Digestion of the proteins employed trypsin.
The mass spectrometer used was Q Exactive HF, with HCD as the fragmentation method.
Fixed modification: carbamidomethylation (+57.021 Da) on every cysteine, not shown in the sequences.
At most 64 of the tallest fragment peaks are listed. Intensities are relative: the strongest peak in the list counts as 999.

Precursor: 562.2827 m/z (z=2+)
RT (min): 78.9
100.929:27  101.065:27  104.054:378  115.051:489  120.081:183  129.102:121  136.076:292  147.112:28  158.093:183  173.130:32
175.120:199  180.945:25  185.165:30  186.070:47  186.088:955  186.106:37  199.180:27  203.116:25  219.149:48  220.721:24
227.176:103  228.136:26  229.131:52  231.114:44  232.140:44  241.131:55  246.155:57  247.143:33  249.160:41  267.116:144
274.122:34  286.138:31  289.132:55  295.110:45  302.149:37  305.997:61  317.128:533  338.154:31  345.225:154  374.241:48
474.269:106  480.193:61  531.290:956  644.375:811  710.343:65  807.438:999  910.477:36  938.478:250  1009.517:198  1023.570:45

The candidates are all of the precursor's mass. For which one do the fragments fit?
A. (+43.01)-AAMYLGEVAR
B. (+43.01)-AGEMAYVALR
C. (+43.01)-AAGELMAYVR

Answer: A ((+43.01)-AAMYLGEVAR). Compare the matched b and y ions: 13 for A, 3 for B and 5 for C.

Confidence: 0.90
Labelled peaks:
- 104.054: M immonium
- 115.051: b(1)+
- 136.076: Y immonium
- 158.093: a(2)+
- 175.120: y(1)+
- 186.088: b(2)+
- 229.131: y(2)-NH3+
- 246.155: y(2)+
- 267.116: internal MY-CO
- 286.138: internal GEV
- 289.132: a(3)+
- 295.110: internal MY
- 317.128: b(3)+
- 345.225: y(3)+
- 474.269: y(4)+
- 480.193: b(4)+
- 531.290: y(5)+
- 644.375: y(6)+
- 807.438: y(7)+
- 938.478: y(8)+
- 1009.517: y(9)+